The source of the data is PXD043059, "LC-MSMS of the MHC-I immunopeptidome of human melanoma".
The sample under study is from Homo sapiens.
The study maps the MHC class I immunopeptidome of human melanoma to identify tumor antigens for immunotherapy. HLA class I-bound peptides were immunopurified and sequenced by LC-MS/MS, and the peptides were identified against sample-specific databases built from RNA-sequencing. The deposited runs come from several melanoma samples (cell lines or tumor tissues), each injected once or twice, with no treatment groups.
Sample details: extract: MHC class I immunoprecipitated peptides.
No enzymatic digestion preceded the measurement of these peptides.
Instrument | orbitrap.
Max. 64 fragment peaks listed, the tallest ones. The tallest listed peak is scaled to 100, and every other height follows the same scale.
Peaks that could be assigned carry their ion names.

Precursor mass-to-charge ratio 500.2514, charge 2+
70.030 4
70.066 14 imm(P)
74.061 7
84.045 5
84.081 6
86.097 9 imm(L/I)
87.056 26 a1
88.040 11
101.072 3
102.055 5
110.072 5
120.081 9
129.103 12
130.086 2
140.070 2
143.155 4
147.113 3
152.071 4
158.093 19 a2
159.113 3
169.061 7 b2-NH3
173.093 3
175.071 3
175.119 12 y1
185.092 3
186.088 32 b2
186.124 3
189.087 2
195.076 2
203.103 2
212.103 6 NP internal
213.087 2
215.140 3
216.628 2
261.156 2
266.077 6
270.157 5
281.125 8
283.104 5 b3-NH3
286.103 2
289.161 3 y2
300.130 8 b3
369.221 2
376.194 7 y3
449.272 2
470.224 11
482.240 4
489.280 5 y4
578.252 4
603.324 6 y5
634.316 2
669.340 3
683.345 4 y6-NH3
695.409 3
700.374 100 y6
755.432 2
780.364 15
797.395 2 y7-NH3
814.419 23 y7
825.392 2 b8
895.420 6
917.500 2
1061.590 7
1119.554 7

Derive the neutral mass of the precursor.
998.488 Da, the result of (m/z minus 1.00728) times 2.

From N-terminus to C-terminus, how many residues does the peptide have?
A total of 9 residues.

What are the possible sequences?
NANPNLSNR
Estimated confidence: very strong
Not ruled out: none found

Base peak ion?
The identity of the m/z 700.374 peak is y6: the last 6 residues (PNLSNR), charge 1+.

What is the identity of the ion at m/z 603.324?
m/z 603.324 corresponds to y5, i.e. the last 5 residues (NLSNR), charge 1+.

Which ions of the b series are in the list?
b2, b3 and b8.

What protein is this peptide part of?
Receptor-interacting serine/threonine-protein kinase 4 (RIPK4, P57078), residues 509 to 517.